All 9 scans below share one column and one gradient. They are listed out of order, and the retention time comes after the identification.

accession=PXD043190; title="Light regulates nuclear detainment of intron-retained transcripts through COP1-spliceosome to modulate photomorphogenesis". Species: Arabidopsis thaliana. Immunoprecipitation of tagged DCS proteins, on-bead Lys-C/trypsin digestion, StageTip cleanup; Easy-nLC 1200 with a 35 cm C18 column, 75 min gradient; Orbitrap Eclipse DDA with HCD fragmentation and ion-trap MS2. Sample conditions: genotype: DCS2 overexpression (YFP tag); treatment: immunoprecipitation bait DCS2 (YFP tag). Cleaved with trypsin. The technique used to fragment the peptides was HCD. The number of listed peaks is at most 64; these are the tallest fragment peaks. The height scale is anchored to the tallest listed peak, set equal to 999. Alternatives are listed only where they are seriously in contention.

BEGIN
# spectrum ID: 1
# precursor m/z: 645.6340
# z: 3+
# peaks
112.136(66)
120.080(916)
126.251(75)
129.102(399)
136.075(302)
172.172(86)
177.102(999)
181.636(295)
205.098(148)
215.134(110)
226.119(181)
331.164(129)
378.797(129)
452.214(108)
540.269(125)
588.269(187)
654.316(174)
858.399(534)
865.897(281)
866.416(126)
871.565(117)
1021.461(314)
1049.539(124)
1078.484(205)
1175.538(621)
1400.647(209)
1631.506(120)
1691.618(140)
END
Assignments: Imm-F 120.080 | y(1)-H2O 129.102 | Imm-Y 136.075 | a(2) 177.102 | b(2) 205.098 | int PQ 226.119 | int SDK 331.164 | y(4) 540.269 | y(10)²⁺ 588.269 | y(5) 654.316 | y(7) 858.399 | y(15)²⁺ 865.897 | y(8) 1021.461 | y(9) 1078.484 | y(10) 1175.538 | y(12) 1400.647
Likeliest peptide: GFSDKPQPGYGFNYTEK
ID confidence: near certain
Retention time: 57.3 min

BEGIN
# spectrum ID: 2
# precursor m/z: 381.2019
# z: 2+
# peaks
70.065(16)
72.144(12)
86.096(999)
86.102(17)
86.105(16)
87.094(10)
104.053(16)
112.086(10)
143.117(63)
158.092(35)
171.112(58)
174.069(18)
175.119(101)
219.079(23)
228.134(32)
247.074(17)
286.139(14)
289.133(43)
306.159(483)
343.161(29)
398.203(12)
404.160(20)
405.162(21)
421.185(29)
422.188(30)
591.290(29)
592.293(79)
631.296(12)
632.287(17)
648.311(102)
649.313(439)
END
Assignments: Imm-L/I 86.096 | Imm-M 104.053 | Imm-R-NH3 112.086 | a(2) 143.117 | y(1)-NH3 158.092 | b(2) 171.112 | y(1) 175.119 | int DM-CO 219.079 | b(3) 228.134 | int DM 247.074 | int GID 286.139 | y(2)-NH3 289.133 | y(2) 306.159 | int GGID 343.161 | y(3)-NH3 404.160 | y(3) 421.185 | y(5) 591.290 | y(6) 648.311
Likeliest peptide: IGGIDMR
ID confidence: near certain
Retention time: 36.7 min

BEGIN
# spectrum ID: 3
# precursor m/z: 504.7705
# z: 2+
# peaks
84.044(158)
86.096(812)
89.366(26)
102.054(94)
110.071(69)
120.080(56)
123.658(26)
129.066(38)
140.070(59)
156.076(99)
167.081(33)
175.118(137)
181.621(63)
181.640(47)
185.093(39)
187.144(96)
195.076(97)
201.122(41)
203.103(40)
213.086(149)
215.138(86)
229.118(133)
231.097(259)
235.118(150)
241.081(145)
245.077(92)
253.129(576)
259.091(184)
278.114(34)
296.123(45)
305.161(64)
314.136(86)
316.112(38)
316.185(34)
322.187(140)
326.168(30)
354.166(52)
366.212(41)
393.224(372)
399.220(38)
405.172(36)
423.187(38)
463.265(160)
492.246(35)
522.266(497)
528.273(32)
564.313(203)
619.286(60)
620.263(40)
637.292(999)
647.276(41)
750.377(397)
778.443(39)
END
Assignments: Imm-E-H2O 84.044 | Imm-L/I 86.096 | a(1) 102.054 | Imm-H 110.071 | y(1) 156.076 | a(2) 203.103 | b(2)-H2O 213.086 | b(2) 231.097 | y(2)-H2O 235.118 | y(2) 253.129 | b(3)-H2O 314.136 | int TTI 316.185 | y(3) 366.212 | y(4) 463.265 | y(5) 564.313 | y(7) 778.443
Likeliest peptide: ETTITPLPH
ID confidence: near certain
Retention time: 45.7 min

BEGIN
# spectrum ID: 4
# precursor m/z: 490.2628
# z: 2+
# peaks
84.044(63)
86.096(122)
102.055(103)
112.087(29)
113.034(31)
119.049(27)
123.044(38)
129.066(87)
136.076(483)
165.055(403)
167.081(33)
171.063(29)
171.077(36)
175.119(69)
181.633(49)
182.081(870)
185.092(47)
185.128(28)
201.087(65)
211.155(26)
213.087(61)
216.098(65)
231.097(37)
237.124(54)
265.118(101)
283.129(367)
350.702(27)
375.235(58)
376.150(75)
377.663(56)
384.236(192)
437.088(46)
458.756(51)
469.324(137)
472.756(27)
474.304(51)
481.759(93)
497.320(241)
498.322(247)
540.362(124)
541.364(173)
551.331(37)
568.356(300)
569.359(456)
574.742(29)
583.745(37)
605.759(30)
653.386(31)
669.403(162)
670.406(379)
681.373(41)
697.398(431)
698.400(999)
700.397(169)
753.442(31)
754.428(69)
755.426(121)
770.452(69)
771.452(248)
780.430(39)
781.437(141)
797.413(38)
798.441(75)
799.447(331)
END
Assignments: Imm-E-H2O 84.044 | Imm-L/I 86.096 | Imm-E 102.055 | Imm-R-NH3 112.087 | Imm-Y 136.076 | y(1) 182.081 | y(2)-H2O 265.118 | y(2) 283.129 | b(3) 384.236 | a(4) 469.324 | b(4) 497.320 | a(5) 540.362 | b(5)-NH3 551.331 | b(5) 568.356 | a(6) 669.403 | b(6) 697.398 | a(7) 770.452 | b(7)-H2O 780.430 | b(7) 798.441
Likeliest peptide: RVQLAETY
ID confidence: near certain
Retention time: 38.3 min

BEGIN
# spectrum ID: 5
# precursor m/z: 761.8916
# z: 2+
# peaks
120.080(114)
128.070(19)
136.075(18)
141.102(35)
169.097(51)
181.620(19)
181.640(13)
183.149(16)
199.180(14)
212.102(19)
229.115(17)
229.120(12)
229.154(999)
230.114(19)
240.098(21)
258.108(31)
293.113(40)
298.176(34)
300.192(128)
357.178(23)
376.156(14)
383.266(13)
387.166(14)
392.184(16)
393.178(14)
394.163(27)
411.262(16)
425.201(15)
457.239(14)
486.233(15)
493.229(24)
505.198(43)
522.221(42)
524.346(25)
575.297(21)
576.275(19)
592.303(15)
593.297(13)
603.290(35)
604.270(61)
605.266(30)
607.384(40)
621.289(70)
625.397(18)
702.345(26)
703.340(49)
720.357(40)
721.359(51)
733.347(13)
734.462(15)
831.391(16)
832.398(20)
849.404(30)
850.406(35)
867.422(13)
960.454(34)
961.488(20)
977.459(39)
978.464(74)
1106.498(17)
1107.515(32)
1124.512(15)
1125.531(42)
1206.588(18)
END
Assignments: Imm-F 120.080 | Imm-Y 136.075 | int AP-CO 141.102 | int AP 169.097 | b(2)-H2O 212.102 | int EV 229.120 | y(2) 229.154 | b(2) 230.114 | int EQ-H2O 240.098 | int EQ 258.108 | int YE 293.113 | y(3) 300.192 | int VEQ 357.178 | int YEV 392.184 | b(3) 393.178 | int TYE 394.163 | int TYEV 493.229 | b(4)-NH3 505.198 | b(4) 522.221 | a(5) 593.297 | b(5) 621.289 | b(6)-H2O 702.345 | b(6) 720.357 | b(7)-H2O 831.391 | b(7) 849.404 | b(8) 977.459
Likeliest peptide: QTYEVVEQFVAPL
ID confidence: near certain
Retention time: 111.3 min

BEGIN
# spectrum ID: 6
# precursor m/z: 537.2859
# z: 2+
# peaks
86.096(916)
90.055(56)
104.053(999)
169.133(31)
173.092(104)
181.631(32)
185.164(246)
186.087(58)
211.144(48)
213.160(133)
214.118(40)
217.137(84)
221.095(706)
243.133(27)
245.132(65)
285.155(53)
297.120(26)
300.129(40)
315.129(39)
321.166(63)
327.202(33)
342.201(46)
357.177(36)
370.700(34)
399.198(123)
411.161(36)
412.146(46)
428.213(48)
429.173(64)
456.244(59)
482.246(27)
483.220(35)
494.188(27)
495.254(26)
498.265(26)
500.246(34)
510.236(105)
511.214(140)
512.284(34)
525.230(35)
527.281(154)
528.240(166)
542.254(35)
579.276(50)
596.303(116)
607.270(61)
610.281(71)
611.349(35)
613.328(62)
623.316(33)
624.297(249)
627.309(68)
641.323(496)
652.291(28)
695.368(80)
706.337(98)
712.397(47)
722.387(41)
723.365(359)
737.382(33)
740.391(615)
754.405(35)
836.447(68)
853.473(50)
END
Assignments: Imm-L/I 86.096 | y(1) 90.055 | Imm-M 104.053 | a(2) 185.164 | int NA 186.087 | b(2) 213.160 | int NV 214.118 | int IM-CO 217.137 | y(2) 221.095 | int IE 243.133 | int IM 245.132 | int ANV 285.155 | int ENA-H2O 297.120 | int NAN 300.129 | int ENA 315.129 | int NVI 327.202 | b(3) 342.201 | int IEN 357.177 | int NANV 399.198 | int IENA 428.213 | int ENAN 429.173 | b(4) 456.244 | b(5) 527.281 | a(6) 613.328 | b(6)-H2O 623.316 | b(6)-NH3 624.297 | b(6) 641.323 | a(7) 712.397 | b(7)-H2O 722.387 | b(7)-NH3 723.365 | b(7) 740.391 | b(8)-NH3 836.447 | b(8) 853.473
Likeliest peptide: VIENANVIMA
ID confidence: near certain
Retention time: 70.4 min

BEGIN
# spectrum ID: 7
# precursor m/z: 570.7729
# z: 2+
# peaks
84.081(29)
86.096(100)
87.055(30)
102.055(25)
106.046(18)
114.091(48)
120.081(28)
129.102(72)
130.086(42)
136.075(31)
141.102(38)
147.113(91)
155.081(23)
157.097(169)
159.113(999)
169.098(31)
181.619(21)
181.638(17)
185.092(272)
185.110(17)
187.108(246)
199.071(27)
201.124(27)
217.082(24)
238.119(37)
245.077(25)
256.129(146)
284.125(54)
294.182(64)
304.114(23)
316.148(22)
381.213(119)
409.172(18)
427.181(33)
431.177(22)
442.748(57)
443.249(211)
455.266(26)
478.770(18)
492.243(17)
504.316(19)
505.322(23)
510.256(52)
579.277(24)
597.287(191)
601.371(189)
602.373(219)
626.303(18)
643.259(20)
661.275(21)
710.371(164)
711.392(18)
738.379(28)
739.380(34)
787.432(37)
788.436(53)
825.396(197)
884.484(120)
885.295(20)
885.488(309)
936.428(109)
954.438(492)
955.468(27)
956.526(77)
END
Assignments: Imm-K-NH3 84.081 | Imm-L/I 86.096 | Imm-E 102.055 | Imm-F 120.081 | y(1)-H2O 129.102 | y(1)-NH3 130.086 | y(1) 147.113 | a(2) 159.113 | b(2)-H2O 169.098 | b(2) 187.108 | int SE-H2O 199.071 | int LS 201.124 | int SE 217.082 | int ED 245.077 | y(2) 294.182 | int SES 304.114 | b(3) 316.148 | y(3) 381.213 | b(4) 431.177 | y(4)-H2O 492.243 | y(4) 510.256 | y(5)-H2O 579.277 | y(5) 597.287 | y(6) 710.371 | y(7) 825.396 | y(8)-H2O 936.428 | y(8) 954.438
Likeliest peptide: SVEDLSESFK
ID confidence: near certain
Retention time: 57.2 min

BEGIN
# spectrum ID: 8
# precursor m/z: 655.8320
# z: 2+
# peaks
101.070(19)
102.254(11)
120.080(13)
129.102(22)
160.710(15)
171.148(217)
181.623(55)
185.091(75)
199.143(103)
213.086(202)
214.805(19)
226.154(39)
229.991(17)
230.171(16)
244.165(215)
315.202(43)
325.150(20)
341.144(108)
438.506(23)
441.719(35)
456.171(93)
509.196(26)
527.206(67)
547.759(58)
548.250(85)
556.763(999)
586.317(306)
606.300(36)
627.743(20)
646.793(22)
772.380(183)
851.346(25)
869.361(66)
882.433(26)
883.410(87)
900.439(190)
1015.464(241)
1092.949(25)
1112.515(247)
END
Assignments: Imm-Q 101.070 | y(1)-H2O 129.102 | a(2) 171.148 | int PS 185.091 | b(2) 199.143 | int PD 213.086 | y(2)-H2O 226.154 | y(2) 244.165 | y(3) 315.202 | int PDQ 341.144 | y(9)-H2O²⁺ 441.719 | int PDQD 456.171 | int PDQDA 527.206 | y(11)-H2O²⁺ 547.759 | y(11)-NH3²⁺ 548.250 | y(11)²⁺ 556.763 | y(6) 586.317 | y(12)²⁺ 606.300 | y(8) 772.380 | y(9)-H2O 882.433 | y(9)-NH3 883.410 | y(9) 900.439 | y(10) 1015.464 | y(11) 1112.515
Likeliest peptide: VVPDQDAPSSAPK
ID confidence: near certain
Retention time: 27.1 min

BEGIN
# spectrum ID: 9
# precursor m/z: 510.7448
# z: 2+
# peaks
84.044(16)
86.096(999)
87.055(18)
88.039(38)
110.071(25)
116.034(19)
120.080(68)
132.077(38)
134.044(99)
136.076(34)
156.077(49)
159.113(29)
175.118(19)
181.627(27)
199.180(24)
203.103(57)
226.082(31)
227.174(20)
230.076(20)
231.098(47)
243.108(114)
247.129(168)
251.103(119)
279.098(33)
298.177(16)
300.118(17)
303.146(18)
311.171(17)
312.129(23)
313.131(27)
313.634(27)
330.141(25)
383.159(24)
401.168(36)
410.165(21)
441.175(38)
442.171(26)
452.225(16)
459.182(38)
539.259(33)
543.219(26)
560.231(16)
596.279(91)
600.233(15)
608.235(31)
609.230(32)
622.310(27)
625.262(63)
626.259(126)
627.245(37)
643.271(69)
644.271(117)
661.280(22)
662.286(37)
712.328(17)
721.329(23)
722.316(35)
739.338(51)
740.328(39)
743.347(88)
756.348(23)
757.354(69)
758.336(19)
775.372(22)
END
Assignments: Imm-E-H2O 84.044 | Imm-L/I 86.096 | a(1) 87.055 | Imm-D 88.039 | y(1)-H2O 116.034 | y(1) 134.044 | int LL-CO 199.180 | int TT 203.103 | b(2)-NH3 226.082 | int LL 227.174 | int ET 231.098 | b(2) 243.108 | y(2) 247.129 | b(3)-H2O 312.129 | b(3) 330.141 | b(4)-H2O 441.175 | b(4) 459.182 | b(5) 560.231 | b(6)-H2O 643.271 | b(6) 661.280 | b(7)-H2O 756.348
Likeliest peptide: NQSETTLLD
ID confidence: near certain
Retention time: 46.8 min